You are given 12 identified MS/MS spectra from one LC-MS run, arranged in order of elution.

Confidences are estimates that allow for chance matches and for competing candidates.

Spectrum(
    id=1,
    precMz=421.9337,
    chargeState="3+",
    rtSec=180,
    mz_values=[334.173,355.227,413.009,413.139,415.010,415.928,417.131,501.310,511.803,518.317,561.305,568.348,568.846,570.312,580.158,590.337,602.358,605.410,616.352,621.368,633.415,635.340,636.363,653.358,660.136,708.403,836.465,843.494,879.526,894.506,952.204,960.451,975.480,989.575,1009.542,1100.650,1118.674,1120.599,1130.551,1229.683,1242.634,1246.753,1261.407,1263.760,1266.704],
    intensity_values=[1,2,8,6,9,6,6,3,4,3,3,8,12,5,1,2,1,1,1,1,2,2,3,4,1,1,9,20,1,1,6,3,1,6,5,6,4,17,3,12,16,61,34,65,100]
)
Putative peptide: KLKIQQSYKK
ID confidence: probable, 90%
Next best: none
Theoretical neutral mass: 1262.7711 Da; Protein match: Thyroid transcription factor 1-associated protein 26 (CCDC59, Q9P031)
What each peak is: 415.928 = prec-H2O³⁺ | 511.803 = y8²⁺ | 568.348 = y9²⁺ | 653.358 = y5 | 894.506 = y7 | 989.575 = b8 | 1100.650 = b9-NH3

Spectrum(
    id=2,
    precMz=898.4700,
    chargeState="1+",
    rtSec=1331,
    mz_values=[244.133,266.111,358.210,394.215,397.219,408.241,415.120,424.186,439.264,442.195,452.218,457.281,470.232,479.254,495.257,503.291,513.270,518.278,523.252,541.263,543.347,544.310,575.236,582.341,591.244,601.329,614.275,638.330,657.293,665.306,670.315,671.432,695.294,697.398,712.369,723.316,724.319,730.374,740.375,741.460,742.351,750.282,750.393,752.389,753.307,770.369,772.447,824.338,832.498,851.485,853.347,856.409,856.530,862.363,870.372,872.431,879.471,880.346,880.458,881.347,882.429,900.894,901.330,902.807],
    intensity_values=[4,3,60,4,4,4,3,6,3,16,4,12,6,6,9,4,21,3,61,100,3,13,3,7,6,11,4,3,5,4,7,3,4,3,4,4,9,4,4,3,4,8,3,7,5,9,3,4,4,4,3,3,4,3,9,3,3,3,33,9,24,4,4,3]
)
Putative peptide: APEGSVPNK
ID confidence: secure, 99%
Next best: none
Theoretical neutral mass: 897.4556 Da; Protein match: Ras GTPase-activating protein-binding protein 2 (G3BP2, Q9UN86)
What each peak is: 244.133 = internal GSV | 358.210 = y3 | 424.186 = b5-H2O | 439.264 = y4-H2O | 442.195 = b5 | 457.281 = y4 | 470.232 = internal PEGSV | 513.270 = a6 | 523.252 = b6-H2O | 541.263 = b6 | 544.310 = y5 | 601.329 = y6 | 712.369 = y7-H2O | 730.374 = y7 | 880.458 = prec-H2O

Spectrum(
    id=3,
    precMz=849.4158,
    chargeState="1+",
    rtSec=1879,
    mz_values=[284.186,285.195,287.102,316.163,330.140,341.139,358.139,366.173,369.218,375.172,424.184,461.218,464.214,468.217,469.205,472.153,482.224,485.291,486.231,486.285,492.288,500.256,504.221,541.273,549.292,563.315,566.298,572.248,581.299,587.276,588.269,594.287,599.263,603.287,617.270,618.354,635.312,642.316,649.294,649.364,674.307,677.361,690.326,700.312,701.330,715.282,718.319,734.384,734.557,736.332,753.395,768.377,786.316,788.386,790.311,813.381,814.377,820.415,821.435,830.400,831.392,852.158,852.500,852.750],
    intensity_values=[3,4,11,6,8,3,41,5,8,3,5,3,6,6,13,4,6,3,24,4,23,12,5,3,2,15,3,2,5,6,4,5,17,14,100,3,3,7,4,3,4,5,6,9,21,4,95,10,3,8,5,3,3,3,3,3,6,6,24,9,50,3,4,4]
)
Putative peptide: DGNAKMTL
ID confidence: secure, 99%
Next best: none
Theoretical neutral mass: 848.4062 Da; Protein match: Alpha-actinin-4 (ACTN4, O43707)
What each peak is: 287.102 = b3 | 330.140 = a4 | 358.139 = b4 | 468.217 = b5-H2O | 469.205 = b5-NH3 | 486.231 = b5 | 492.288 = y4 | 563.315 = y5 | 599.263 = b6-H2O | 617.270 = b6 | 677.361 = y6 | 690.326 = a7 | 700.312 = b7-H2O | 718.319 = b7 | 734.384 = y7 | 831.392 = prec-H2O

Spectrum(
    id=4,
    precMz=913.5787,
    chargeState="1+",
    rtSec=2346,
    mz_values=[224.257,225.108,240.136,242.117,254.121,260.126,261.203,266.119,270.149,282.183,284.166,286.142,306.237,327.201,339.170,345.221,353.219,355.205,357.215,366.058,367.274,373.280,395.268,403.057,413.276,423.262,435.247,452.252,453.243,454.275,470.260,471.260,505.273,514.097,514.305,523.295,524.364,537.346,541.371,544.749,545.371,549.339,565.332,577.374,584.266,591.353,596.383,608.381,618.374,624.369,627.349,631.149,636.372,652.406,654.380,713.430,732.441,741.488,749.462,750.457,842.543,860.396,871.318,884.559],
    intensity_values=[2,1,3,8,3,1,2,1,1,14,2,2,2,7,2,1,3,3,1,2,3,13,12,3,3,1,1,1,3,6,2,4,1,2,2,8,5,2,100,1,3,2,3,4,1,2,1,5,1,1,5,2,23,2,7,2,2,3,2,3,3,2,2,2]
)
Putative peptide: ATSIPAILK
ID confidence: secure, 99%
Next best: none
Theoretical neutral mass: 912.5644 Da; Protein match: Pre-mRNA-processing factor 19 (PRPF19, Q9UMS4)
What each peak is: 260.126 = b3 | 282.183 = internal IPA | 355.205 = b4-H2O | 373.280 = y3 | 395.268 = internal IPAI | 452.252 = b5-H2O | 470.260 = b5 | 523.295 = b6-H2O | 541.371 = y5 | 636.372 = b7-H2O | 654.380 = b7 | 741.488 = y7 | 749.462 = b8-H2O | 842.543 = y8

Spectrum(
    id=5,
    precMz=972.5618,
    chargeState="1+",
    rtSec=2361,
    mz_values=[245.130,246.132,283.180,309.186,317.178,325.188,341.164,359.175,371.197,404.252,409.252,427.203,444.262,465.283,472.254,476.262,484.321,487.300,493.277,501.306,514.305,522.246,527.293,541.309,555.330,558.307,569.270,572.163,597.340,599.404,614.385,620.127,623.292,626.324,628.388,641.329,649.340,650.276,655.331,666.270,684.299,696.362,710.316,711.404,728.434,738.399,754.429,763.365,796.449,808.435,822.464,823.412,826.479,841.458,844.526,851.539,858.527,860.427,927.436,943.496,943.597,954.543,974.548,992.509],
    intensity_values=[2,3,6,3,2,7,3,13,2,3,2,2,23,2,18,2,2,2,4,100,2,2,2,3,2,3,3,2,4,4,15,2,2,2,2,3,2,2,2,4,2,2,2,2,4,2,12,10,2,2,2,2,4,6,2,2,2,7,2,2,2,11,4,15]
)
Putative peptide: FPNIPGKSL
ID confidence: secure, 99%
Next best: none
Theoretical neutral mass: 971.5440 Da; Protein match: Sphingolipid delta(4)-desaturase DES1 (DEGS1, O15121)
What each peak is: 245.130 = b2 | 283.180 = internal PGK | 325.188 = internal PNI | 359.175 = b3 | 404.252 = y4 | 444.262 = a4 | 472.254 = b4 | 501.306 = y5 | 614.385 = y6 | 626.324 = b6 | 711.404 = y7-NH3 | 728.434 = y7 | 754.429 = b7 | 841.458 = b8 | 954.543 = prec-H2O

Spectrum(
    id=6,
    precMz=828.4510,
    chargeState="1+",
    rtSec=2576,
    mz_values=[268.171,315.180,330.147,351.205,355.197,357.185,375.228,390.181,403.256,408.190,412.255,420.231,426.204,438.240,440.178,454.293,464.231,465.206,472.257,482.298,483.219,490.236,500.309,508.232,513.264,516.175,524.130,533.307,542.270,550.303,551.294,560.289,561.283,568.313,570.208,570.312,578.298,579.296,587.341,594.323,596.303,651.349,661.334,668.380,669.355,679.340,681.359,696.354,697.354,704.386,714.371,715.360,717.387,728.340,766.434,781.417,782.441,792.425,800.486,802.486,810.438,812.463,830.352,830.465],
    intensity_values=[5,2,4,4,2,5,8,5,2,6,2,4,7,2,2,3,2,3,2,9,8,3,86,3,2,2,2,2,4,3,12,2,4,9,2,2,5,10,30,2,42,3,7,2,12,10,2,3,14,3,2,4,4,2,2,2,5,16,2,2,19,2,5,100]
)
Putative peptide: GPSSPGLTL
ID confidence: secure, 99%
Next best: none
Theoretical neutral mass: 827.4389 Da; Protein match: Prostate tumor-overexpressed gene 1 protein (PTOV1, Q86YD1)
What each peak is: 268.171 = internal PGL | 355.197 = internal SPGL | 403.256 = y4 | 408.190 = b5-H2O | 426.204 = b5 | 465.206 = b6-H2O | 482.298 = y5-H2O | 483.219 = b6 | 500.309 = y5 | 568.313 = a7 | 578.298 = b7-H2O | 587.341 = y6 | 596.303 = b7 | 669.355 = a8 | 679.340 = b8-H2O | 697.354 = b8 | 810.438 = prec-H2O

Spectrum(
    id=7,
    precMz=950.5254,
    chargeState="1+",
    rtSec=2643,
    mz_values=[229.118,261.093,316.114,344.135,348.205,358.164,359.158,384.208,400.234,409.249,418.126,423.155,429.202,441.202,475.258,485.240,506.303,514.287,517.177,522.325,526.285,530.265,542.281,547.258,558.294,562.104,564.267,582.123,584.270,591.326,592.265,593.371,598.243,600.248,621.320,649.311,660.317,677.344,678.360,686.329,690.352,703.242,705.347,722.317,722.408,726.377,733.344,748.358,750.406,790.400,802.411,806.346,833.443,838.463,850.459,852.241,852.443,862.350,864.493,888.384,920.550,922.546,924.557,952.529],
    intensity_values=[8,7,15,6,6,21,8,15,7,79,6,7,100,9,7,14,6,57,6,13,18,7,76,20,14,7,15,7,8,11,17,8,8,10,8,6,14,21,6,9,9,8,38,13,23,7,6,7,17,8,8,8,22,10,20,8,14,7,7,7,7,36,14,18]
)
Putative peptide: LDEAIYKV
ID confidence: secure, 99%
Next best: none
Theoretical neutral mass: 949.5120 Da; Protein match: Dynein regulatory complex protein 10 (IQCD, Q96DY2)
What each peak is: 229.118 = b2 | 316.114 = internal DEA | 358.164 = b3 | 409.249 = y3 | 429.202 = b4 | 514.287 = a5 | 522.325 = y4 | 542.281 = b5 | 593.371 = y5 | 677.344 = a6 | 705.347 = b6 | 722.408 = y6 | 833.443 = b7

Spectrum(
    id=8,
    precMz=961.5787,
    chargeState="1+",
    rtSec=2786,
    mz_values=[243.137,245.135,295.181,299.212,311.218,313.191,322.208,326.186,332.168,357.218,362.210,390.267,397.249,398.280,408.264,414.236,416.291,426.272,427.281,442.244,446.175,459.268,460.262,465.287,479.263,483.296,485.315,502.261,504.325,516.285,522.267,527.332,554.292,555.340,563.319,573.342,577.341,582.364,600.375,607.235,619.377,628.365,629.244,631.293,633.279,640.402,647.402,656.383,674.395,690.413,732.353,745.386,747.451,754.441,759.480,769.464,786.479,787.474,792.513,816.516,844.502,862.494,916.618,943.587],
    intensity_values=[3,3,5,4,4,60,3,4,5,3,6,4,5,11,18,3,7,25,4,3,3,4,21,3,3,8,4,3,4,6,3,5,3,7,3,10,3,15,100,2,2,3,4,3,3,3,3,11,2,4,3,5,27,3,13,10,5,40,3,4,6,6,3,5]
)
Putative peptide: TLFPSKIGV
ID confidence: secure, 99%
Next best: none
Theoretical neutral mass: 960.5644 Da
What each peak is: 245.135 = internal FP | 295.181 = internal PSK-H2O | 299.212 = internal KIG | 313.191 = internal PSK | 332.168 = internal FPS | 362.210 = b3 | 398.280 = y4-H2O | 416.291 = y4 | 426.272 = internal PSKI | 427.281 = internal PSKI 13C | 459.268 = b4 | 460.262 = internal FPSK | 483.296 = internal PSKIG | 485.315 = y5-H2O | 582.364 = y6-H2O | 600.375 = y6 | 656.383 = b6-H2O | 674.395 = b6 | 747.451 = y7 | 759.480 = a7 | 769.464 = b7-H2O | 787.474 = b7 | 816.516 = a8 | 844.502 = b8 | 943.587 = prec-H2O

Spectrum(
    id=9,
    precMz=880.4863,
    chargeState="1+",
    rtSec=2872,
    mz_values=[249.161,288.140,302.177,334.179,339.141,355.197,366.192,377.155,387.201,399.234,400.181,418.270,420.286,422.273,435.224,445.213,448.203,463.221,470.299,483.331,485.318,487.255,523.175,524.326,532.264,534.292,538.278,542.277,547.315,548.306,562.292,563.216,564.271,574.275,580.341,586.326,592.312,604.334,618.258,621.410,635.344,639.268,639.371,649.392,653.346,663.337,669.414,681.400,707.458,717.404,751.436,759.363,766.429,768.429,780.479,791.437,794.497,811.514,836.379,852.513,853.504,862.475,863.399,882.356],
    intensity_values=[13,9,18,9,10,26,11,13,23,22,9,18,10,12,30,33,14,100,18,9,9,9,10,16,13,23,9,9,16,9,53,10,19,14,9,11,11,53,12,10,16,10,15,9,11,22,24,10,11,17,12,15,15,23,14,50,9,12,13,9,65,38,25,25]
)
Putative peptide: YLGEVTKA
ID confidence: secure, 99%
Next best: none
Theoretical neutral mass: 879.4702 Da; Protein match: Cystic fibrosis transmembrane conductance regulator (CFTR, P13569)
What each peak is: 249.161 = a2 | 334.179 = b3 | 399.234 = internal LGEV | 418.270 = y4 | 435.224 = a4 | 445.213 = b4-H2O | 463.221 = b4 | 534.292 = a5 | 547.315 = y5 | 562.292 = b5 | 586.326 = y6-H2O | 604.334 = y6 | 635.344 = a6 | 663.337 = b6 | 791.437 = b7 | 862.475 = prec-H2O

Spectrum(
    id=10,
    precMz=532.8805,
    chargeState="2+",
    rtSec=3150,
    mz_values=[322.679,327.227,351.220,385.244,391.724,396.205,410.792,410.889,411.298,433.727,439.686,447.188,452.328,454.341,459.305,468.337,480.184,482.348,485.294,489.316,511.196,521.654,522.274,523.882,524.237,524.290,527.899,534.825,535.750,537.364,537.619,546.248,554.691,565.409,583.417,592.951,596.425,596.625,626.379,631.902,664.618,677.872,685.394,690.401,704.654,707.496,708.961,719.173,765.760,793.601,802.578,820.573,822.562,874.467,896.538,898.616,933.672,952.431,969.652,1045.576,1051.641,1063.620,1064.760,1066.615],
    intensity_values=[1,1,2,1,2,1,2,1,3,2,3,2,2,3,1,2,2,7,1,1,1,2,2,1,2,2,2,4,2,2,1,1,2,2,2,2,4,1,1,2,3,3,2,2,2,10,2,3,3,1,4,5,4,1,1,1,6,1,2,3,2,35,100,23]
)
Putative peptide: RLLVPKLLL
ID confidence: probable, 90%
Next best: none
Theoretical neutral mass: 1063.7481 Da; Protein match: Mitochondrial basic amino acids transporter (SLC25A29, Q8N8R3)
What each peak is: 410.792 = b7²⁺ | 482.348 = b4 | 523.882 = prec-H2O²⁺ | 583.417 = y5 | 707.496 = b6 | 802.578 = b7-H2O | 820.573 = b7 | 933.672 = b8 | 1064.760 = prec

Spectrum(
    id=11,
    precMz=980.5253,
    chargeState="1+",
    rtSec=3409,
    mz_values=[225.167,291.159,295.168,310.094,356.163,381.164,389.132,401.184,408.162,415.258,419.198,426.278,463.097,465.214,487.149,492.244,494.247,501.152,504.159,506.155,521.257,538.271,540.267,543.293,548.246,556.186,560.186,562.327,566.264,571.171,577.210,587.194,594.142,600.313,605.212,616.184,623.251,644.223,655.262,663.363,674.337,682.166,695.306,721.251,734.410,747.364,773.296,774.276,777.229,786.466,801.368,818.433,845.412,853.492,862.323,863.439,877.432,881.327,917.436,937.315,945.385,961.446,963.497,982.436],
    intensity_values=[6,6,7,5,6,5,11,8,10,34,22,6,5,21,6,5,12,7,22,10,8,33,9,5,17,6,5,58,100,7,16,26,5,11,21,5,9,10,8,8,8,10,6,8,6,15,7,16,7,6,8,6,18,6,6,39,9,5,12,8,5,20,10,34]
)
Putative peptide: TPGYFPTVV
ID confidence: probable, 90%
Next best: none
Theoretical neutral mass: 979.5015 Da; Protein match: Serine/threonine-protein kinase WNK1 (WNK1, Q9H4A3)
What each peak is: 401.184 = b4-H2O | 415.258 = y4 | 419.198 = b4 | 465.214 = internal PGYF | 538.271 = a5 | 562.327 = y5 | 566.264 = b5 | 863.439 = b8 | 963.497 = prec-NH3

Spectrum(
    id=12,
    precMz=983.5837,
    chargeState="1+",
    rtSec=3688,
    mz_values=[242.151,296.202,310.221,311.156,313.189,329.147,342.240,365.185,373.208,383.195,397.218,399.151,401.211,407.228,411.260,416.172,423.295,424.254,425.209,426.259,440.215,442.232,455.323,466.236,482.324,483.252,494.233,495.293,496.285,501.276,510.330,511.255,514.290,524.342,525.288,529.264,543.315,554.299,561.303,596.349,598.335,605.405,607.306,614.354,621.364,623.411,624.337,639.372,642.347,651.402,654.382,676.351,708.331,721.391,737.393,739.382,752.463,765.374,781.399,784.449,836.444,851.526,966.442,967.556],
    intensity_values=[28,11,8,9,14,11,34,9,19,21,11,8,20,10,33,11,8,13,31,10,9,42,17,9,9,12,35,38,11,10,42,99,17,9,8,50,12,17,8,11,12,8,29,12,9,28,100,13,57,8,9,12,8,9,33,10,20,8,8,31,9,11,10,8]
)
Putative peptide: IQAESIPLI
ID confidence: secure, 99%
Next best: none
Theoretical neutral mass: 982.5699 Da; Protein match: ATP-dependent RNA helicase DDX1 (DDX1, Q92499)
What each peak is: 242.151 = b2 | 313.189 = b3 | 329.147 = internal QAE | 342.240 = y3 | 401.211 = internal AESI | 425.209 = b4-NH3 | 442.232 = b4 | 455.323 = y4 | 501.276 = a5 | 511.255 = b5-H2O | 524.342 = y5-H2O | 529.264 = b5 | 614.354 = a6 | 624.337 = b6-H2O | 642.347 = b6 | 721.391 = b7-H2O
Probably co-isolated: LSPLVLEVD [z=1] - 411.260 = b4 | 510.330 = b5 | 623.411 = b6 | 752.463 = b7 | 784.449 = y7 | 851.526 = b8

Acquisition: The sample was sourced from Homo sapiens. Islets lysed by bead beating in IGEPAL buffer; HLA-I complexes immunoprecipitated with W6/32 beads, peptides acid-eluted, 5 kDa filtered, C18 cleaned; nanoElute Aurora C18 60 min gradient on timsTOF SCP, DDA-PASEF. Sample details: material: pancreatic islets; clinical group: non-diabetic donor; treatment: none (untreated); extract: HLA class I-bound peptides (W6/32 immunoprecipitation). The spectra come from peptides that were not subjected to protease digestion. Mass spectrometer used: timsTOF SCP.